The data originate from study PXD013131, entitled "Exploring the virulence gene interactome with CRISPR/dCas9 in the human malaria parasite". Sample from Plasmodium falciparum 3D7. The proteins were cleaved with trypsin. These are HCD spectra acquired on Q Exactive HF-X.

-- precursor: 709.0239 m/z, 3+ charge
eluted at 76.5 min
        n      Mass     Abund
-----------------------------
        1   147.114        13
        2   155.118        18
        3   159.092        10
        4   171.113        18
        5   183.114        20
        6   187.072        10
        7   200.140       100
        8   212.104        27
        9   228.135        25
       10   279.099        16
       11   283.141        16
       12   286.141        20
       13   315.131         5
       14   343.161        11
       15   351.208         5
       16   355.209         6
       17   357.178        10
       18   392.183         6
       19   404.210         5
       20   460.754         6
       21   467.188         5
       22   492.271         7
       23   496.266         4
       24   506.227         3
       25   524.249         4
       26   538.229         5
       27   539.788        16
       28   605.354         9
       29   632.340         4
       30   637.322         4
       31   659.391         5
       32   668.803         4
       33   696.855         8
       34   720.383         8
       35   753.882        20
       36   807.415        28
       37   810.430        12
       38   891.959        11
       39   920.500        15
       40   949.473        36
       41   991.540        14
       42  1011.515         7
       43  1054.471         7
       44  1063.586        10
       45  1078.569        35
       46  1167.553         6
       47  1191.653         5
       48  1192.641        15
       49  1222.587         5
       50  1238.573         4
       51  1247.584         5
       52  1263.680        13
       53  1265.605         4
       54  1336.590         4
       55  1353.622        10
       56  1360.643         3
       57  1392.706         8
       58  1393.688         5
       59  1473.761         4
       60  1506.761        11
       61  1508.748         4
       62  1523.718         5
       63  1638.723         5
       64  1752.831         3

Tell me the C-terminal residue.
Lysine (K).

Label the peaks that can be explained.
147.114: y1+ +K, 659.391: y5+, 1063.586: y8+ +QIY, 1192.641: y9+ +E, 1263.680: y10+ +A, 632.340: y10++, 1392.706: y11+ +E, 696.855: y11++, 1506.761: y12+ +N, 753.882: y12++, 810.430: y13++ +I, 891.959: y14++ +Y, 949.473: y15++ +D, 228.135: b2+ +NI, 343.161: b3+ +D, 506.227: b4+ +Y, 200.140: a2+, 279.099: internal-DY, 315.131: internal-NEA, 357.178: internal-INE, 392.183: internal-IDY

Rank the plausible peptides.
NIDYINEAEQIYRNELK, 99%

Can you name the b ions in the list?
b2, b3 and b4.

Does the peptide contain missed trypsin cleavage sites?
Yes, 1; the enzyme did not cut after R13.